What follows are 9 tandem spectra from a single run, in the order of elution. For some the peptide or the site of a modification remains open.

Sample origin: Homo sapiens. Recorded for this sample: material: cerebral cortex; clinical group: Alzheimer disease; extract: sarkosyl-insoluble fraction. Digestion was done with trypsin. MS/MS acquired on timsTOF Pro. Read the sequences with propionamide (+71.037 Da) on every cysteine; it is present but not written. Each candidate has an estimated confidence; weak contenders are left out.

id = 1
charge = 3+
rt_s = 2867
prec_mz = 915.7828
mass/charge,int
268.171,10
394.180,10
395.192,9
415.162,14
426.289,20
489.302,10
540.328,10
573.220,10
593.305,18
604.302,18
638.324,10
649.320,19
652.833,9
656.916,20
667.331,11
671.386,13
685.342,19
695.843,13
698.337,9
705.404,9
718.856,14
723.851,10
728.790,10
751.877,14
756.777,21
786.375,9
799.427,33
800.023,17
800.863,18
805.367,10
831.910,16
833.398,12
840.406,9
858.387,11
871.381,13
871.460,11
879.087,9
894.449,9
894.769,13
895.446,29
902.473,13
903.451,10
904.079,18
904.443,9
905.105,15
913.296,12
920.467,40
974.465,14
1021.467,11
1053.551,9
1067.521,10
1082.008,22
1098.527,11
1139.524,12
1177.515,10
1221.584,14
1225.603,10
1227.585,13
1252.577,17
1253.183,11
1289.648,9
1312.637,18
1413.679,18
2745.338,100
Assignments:
489.302	y4+
920.467	y8+
1067.521	y9+ +F
1225.603	y11+ +SA
1312.637	y12+ +S
1413.679	y13+ +T
1252.577	y23++
799.427	b7+
593.305	b11++
1021.467	b19++
903.451	y8-NH3+
604.302	y11-H2O++
698.337	y13-H2O++
894.449	p-CH4SO+++
Sequence: LKDLNSQADSLM(+15.99)TSSAFDTSQVKDK [90%]
Mods: oxidation on M12
Calculated monoisotopic mass: 2744.3175 Da
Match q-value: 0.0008
Source protein: Spectrin alpha chain, non-erythrocytic 1 (SPTAN1, Q13813)
Position in protein: 1714-1738
Taxon: Homo sapiens

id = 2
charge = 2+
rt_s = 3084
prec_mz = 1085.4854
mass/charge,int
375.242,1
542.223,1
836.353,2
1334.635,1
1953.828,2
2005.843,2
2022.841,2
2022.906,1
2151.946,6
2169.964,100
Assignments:
1334.635	y12+
2022.906	y18+
836.353	b7+
542.223	b5-H2O+
2005.843	b18-H2O+
2169.964	p+
Sequence: FPAEDEFPDLSAHNNHMAK [60%] / other [40%]

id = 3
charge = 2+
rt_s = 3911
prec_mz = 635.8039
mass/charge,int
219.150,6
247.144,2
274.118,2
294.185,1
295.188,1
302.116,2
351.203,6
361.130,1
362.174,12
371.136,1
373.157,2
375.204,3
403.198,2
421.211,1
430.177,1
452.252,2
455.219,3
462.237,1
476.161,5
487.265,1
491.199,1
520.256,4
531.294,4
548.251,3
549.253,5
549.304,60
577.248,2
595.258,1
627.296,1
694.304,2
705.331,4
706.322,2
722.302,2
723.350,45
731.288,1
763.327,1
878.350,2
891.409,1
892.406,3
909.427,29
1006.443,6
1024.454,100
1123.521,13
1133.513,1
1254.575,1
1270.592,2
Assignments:
909.427	y7+
455.219	y7++
1024.454	y8+ +D
247.144	b2+ +VF
362.174	b3+ +D
891.409	y7-H2O+
1006.443	y8-H2O+
219.150	a2+
1270.592	p+
Sequence: VFDCLKDGM(+15.99)R [90%]
Mods: oxidation on M9
Calculated monoisotopic mass: 1269.5846 Da
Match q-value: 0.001
Source protein: Mediator of RNA polymerase II transcription subunit 27 (MED27, Q6P2C8)
Position in protein: 31-40
Taxon: Homo sapiens

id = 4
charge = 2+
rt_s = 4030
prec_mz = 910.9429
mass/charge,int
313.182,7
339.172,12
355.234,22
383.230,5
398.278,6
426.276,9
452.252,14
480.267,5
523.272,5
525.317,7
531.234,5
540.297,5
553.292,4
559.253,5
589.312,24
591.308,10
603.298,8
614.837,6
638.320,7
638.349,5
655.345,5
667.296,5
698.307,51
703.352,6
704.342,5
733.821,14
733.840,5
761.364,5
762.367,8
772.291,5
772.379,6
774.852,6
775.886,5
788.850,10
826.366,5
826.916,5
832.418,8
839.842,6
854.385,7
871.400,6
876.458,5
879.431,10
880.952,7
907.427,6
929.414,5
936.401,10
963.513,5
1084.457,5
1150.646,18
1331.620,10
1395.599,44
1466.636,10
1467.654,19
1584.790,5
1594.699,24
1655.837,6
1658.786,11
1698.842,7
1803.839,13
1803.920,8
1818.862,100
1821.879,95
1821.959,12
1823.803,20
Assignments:
589.312	y5+
704.342	y6+ +D
761.364	y7+ +G
1395.599	y12+
698.307	y12++
1466.636	y13+ +A
733.821	y13++
1594.699	y14+ +Q
854.385	y15++ +L
355.234	b3+ +LLQ
426.276	b4+ +A
525.317	y5-CH4SO+
788.850	y14-H2O++
398.278	a4+
Sequence: LLQAPFTDCGDGPM(+15.99)LR [90%]
Mods: oxidation on M14
Calculated monoisotopic mass: 1819.8597 Da
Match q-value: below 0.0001
Source protein: Inositol 1,4,5-trisphosphate-gated calcium channel ITPR1 (ITPR1, Q14643)
Position in protein: 522-537
Taxon: Homo sapiens

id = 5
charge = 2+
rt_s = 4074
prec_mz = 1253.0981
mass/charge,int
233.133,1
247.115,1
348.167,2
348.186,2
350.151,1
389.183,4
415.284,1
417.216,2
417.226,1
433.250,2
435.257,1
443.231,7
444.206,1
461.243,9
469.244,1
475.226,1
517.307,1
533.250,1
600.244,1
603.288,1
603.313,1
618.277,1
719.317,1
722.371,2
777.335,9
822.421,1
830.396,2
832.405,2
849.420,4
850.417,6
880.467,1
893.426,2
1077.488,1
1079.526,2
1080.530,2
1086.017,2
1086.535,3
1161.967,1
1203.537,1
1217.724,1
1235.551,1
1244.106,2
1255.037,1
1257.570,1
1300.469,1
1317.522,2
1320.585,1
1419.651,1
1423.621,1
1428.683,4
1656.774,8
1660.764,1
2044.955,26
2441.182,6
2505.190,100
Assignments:
475.226	y4+
603.288	y6+ +AG
777.335	y7+ +C
1086.535	y10+ +PVI
1428.683	y14+
1656.774	y16+ +PM
2044.955	y19+ +PYQ
1079.526	y20++ +I
247.115	b2+ +VM(+15.99)
461.243	b4+ +TI
849.420	b7+ +PYQ
1419.651	b13+
443.231	b4-H2O+
832.405	b7-NH3+
433.250	a4+
1244.106	p-H2O++
2505.190	p+
389.183	int(PYQ)
Sequence: VM(+15.99)TIPYQPMPASSPVICAGGQDR [90%]
Mods: oxidation on M2
Calculated monoisotopic mass: 2504.1862 Da
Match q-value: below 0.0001
Source protein: Poly(rC)-binding protein 1 (PCBP1, Q15365)
Position in protein: 178-200
Taxon: Homo sapiens

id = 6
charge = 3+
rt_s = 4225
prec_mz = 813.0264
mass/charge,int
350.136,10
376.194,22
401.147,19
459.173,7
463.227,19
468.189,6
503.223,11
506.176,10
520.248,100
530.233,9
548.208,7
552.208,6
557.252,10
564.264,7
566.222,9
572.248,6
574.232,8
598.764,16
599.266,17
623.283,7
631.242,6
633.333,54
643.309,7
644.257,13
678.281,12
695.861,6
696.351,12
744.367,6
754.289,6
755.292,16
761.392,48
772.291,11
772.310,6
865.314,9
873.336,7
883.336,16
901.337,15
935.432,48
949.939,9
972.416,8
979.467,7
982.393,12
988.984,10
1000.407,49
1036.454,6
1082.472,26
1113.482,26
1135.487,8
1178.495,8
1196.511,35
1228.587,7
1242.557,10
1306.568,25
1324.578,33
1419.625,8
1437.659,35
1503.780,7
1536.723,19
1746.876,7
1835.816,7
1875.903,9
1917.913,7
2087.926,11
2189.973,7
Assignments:
376.194	y3+ +SNR
463.227	y4+ +S
520.248	y5+ +G
633.333	y6+ +I
761.392	y7+ +Q
935.432	y8+ +C
1082.472	y9+ +M(+15.99)
1196.511	y10+ +N
598.764	y10++
1324.578	y11+ +Q
1437.659	y12+ +L
1536.723	y13+ +V
2087.926	y17+
350.136	b3+ +EGY
772.291	b6+ +CFT
901.337	b7+ +E
1000.407	b8+ +V
1113.482	b9+ +L
503.223	y5-NH3+
744.367	y7-NH3+
1178.495	y10-H2O+
1306.568	y11-H2O+
1419.625	y12-H2O+
506.176	b4-H2O+
754.289	b6-H2O+
883.336	b7-H2O+
982.393	b8-H2O+
972.416	a8+
599.266	y10++ iso1
Sequence: EGYCFTEVLQNM(+15.99)CQIGSSNR [99%]
Mods: oxidation on M12
Calculated monoisotopic mass: 2436.0508 Da
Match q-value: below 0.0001
Source protein: Fibrillin-1 (FBN1, P35555)
Position in protein: 2336-2355
Taxon: Homo sapiens

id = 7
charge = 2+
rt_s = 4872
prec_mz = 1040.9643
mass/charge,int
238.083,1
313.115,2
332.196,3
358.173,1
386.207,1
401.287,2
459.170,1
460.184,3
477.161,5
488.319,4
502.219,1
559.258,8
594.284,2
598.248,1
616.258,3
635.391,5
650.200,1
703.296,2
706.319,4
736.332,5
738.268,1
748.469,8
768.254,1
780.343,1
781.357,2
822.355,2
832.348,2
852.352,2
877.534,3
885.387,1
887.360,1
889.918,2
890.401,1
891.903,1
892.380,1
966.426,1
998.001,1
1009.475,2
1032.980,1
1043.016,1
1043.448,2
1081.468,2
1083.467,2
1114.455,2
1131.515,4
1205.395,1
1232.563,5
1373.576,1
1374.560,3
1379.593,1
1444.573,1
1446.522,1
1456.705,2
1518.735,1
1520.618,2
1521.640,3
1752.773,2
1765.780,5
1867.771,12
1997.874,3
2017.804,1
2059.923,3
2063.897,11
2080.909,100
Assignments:
401.287	y3+ +IIR
488.319	y4+ +S
635.391	y5+ +F
748.469	y6+ +I
889.918	y14++
477.161	b3+ +CQC
1446.522	b11+
2080.909	p+
Sequence: CQCSDSQM(+15.99)YEIFSIIR [90%]
Mods: oxidation on M8
Calculated monoisotopic mass: 2079.9064 Da
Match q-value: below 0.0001
Source protein: Dihydropyrimidinase-related protein 4 (DPYSL4, O14531)
Position in protein: 174-189
Taxon: Homo sapiens

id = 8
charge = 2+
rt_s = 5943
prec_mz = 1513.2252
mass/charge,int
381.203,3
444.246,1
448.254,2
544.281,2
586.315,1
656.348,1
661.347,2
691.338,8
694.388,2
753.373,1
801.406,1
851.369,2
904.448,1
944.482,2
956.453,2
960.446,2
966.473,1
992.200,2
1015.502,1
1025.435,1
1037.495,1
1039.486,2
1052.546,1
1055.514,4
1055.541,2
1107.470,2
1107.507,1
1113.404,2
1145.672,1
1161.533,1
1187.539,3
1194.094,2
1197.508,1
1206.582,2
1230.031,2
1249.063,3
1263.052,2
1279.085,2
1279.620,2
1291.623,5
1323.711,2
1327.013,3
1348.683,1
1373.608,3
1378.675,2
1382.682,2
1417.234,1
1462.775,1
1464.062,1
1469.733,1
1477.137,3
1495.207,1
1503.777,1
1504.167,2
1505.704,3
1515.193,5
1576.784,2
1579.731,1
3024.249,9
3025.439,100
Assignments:
448.254	y4+
691.338	y7+ +GDA
1107.507	y10+ +CEI
1206.582	y11+ +V
1576.784	y14+ +EQI
1291.623	b11+
1378.675	b12+ +S
Sequence: VLCSPVESEYISAEQIVCEIGDASSVR [90%]
Mods: only the fixed ones
Calculated monoisotopic mass: 3024.4420 Da
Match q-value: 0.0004
Source protein: Plexin-A1 (PLXNA1, Q9UIW2)
Position in protein: 905-931
Taxon: Homo sapiens

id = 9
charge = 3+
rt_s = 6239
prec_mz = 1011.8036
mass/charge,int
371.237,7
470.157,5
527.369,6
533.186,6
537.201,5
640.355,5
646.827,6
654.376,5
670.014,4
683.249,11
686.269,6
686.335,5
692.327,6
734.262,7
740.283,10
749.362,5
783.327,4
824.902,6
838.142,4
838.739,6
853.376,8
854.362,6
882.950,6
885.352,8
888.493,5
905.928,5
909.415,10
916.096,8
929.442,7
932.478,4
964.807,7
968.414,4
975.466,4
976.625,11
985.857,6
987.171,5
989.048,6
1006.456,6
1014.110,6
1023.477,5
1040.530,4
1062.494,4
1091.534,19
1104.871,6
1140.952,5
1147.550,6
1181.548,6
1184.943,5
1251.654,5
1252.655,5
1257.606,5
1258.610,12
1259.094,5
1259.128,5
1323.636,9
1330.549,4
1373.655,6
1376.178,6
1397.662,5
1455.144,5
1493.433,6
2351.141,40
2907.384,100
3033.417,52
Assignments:
2351.141	y21+
1257.606	y22++ +Y
683.249	b5+
975.466	y8-NH3+
Sequence: CDVMYGIEDTQDTVSLTVDGVVFHYR [60%] / other [40%]